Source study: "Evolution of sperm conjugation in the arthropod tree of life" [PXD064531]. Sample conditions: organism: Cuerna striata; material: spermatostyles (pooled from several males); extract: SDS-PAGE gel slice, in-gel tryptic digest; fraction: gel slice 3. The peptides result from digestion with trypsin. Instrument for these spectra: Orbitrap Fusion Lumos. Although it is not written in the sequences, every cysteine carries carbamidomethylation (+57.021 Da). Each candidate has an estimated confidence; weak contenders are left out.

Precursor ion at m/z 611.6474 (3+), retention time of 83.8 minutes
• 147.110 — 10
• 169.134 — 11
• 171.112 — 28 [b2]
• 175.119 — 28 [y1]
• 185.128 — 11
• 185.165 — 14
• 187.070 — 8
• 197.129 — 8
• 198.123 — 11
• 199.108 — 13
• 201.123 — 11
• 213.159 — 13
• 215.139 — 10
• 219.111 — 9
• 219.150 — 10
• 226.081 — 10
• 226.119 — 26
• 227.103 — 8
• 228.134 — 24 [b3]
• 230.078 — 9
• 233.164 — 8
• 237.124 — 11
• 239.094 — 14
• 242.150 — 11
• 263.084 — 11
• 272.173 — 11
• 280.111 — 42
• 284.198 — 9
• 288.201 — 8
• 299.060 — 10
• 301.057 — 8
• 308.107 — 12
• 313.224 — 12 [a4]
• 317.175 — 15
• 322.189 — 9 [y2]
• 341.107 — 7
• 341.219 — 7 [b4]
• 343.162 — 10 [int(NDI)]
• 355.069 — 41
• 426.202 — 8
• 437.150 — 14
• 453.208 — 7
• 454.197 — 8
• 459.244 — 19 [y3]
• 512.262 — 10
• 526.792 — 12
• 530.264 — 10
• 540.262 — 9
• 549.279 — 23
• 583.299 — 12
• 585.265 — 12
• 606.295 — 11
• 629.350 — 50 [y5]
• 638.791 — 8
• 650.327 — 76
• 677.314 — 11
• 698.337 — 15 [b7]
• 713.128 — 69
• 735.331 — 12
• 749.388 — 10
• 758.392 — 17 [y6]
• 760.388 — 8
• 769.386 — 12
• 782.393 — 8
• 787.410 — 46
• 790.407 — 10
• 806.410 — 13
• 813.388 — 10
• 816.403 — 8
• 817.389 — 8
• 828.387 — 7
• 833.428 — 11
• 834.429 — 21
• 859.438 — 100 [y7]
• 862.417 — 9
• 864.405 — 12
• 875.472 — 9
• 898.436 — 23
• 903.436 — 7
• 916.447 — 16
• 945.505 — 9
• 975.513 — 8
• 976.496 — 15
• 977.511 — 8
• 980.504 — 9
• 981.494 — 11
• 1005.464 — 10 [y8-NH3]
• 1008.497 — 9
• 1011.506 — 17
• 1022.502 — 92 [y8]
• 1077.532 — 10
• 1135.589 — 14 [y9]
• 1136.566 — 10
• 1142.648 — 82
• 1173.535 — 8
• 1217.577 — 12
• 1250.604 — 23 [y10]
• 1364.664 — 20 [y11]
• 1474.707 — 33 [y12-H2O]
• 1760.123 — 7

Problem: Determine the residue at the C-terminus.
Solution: Arginine, written R.

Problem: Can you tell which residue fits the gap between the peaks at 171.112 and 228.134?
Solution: Observed difference: 57.022. Matching residue: glycine (G). Residue mass: 57.021.

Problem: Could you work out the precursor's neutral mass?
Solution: 1831.920 Da = 3 × (m/z − 1.00728).

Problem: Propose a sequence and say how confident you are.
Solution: IGGIQNDIYTEGLHFR [0.99]

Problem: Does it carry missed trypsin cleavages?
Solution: There are none.

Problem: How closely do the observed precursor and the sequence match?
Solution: Theory gives m/z 611.6478; the error is then -0.7 ppm.